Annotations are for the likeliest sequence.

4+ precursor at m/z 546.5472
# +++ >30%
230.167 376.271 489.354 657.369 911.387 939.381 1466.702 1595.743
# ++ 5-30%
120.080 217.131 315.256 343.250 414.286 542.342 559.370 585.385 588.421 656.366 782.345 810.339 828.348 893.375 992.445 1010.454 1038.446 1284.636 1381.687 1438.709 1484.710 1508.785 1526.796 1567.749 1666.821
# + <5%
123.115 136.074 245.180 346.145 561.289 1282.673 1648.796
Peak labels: {"376.271": "y1+", "489.354": "y2+", "245.180": "y2++", "588.421": "y3+", "1282.673": "y9+", "1526.796": "y11+", "343.250": "b1+", "414.286": "b2+", "542.342": "b3+", "657.369": "b4+", "1595.743": "b12+", "1508.785": "y11-H2O+", "315.256": "a1+", "1567.749": "a12+", "120.080": "Imm-F", "136.074": "Imm-Y", "230.167": "cleaved tag"}
Proposed sequence: [TMT6plex]-LAQDPFPLYPGEVLK[TMT6plex] plus a calcium ion in place of two protons (+37.947 Da), site not determined, probability 0.90
From protein: Major vault protein (NEMVEDRAFT_v1g190506, A7SJL4)

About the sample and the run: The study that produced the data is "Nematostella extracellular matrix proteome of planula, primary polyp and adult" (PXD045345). The specimen is from Nematostella vectensis. Conditions of this sample: material: decellularized mesoglea (extracellular matrix). Protease: trypsin. Measured on Q Exactive.